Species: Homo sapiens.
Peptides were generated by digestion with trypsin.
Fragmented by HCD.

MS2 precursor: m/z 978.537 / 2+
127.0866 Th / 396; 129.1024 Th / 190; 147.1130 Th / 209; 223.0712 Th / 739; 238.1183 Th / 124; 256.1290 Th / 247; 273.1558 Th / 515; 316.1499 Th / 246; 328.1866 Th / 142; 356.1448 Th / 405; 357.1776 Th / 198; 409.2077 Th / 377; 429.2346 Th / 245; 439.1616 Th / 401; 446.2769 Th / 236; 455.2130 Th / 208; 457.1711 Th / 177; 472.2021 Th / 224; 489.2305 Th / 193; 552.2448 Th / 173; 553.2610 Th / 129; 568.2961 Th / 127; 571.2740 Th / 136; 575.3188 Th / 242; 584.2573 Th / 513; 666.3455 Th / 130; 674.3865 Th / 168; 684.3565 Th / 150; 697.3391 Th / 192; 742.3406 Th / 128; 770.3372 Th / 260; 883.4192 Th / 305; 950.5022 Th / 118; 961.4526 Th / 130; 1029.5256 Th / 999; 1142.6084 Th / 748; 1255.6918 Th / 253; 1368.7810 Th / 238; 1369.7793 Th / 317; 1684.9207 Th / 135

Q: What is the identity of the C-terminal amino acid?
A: K = lysine.

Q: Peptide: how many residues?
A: 16 residues in total.

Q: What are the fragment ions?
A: [(147.11, "y1"), (446.28, "y3"), (575.32, "y4"), (674.39, "y5"), (1029.53, "y8"), (1142.61, "y9"), (1255.69, "y10"), (1368.78, "y11"), (273.16, "b2"), (489.23, "b4"), (129.10, "y1-18"), (256.13, "b2-17"), (357.18, "b3-17"), (472.20, "b4-17"), (571.27, "b5-17"), (684.36, "b6-17"), (316.15, "internal-TDV"), (328.19, "internal-DVL"), (356.14, "internal-PEE"), (429.23, "internal-TDVL"), (455.21, "internal-PEEV"), (584.26, "internal-PEEVE"), (770.34, "internal-PEEVEW"), (1369.78, "y11 iso1")]

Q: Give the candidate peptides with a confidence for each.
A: (carb)-TKTDVLILPEEVEWIK
ID confidence: 90%
Lower-ranked matches: TK(carb)TDVLILPEEVEWIK, probability 10%
These differ only in where the modification sits.

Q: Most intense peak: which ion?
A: The peak at m/z 1029.5256 belongs to y8, i.e. the last 8 residues (PEEVEWIK), charge 1+.

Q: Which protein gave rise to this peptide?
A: Endoplasmic reticulum aminopeptidase 1 (ERAP1, Q9NZ08), residues 584 to 599.

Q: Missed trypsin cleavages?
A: No cut occurred after K2, so the count is 1.

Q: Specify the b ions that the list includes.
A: b2 and b4.